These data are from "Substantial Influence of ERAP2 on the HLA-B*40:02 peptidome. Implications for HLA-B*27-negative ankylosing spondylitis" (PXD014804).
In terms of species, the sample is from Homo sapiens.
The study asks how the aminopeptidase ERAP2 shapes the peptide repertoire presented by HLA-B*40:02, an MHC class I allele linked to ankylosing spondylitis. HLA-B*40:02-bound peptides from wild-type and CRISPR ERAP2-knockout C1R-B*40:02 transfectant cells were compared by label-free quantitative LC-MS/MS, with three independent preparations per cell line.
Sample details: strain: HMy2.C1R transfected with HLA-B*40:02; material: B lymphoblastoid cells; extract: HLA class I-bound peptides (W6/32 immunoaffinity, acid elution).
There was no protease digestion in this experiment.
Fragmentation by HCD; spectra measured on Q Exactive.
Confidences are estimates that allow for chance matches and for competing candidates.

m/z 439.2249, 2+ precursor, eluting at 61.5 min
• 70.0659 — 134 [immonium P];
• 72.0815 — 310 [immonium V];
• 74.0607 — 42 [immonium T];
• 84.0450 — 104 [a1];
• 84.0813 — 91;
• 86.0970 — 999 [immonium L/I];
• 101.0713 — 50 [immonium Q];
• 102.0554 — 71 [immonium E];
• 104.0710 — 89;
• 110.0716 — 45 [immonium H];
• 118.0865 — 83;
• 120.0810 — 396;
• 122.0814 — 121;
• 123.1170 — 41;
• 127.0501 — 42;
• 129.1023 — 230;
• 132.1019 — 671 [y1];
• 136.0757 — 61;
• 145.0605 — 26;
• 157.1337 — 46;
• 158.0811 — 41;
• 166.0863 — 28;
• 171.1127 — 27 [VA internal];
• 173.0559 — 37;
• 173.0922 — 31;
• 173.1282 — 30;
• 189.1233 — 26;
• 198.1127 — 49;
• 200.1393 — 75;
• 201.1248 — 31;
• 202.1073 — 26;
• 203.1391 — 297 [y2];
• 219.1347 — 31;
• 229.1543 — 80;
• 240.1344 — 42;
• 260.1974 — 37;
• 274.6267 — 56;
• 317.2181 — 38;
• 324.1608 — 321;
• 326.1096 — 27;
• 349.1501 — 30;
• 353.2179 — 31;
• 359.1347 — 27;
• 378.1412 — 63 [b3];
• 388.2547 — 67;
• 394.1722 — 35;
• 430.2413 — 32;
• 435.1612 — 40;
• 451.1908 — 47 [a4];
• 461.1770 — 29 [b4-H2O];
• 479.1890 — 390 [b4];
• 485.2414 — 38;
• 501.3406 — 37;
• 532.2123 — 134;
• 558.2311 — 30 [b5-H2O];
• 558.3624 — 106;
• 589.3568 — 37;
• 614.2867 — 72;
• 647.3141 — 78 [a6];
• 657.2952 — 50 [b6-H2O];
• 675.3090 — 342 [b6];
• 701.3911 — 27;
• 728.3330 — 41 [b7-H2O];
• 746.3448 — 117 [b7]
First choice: [Gln->pyro-Glu]-QEHTPVAL (prob. 0.95)
PTMs: cyclisation to pyroglutamate on the N-terminus
Bonds covered: 4 of 7
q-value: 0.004
Organism: Homo sapiens
Order taken from the database: Q1-H3, P5-V6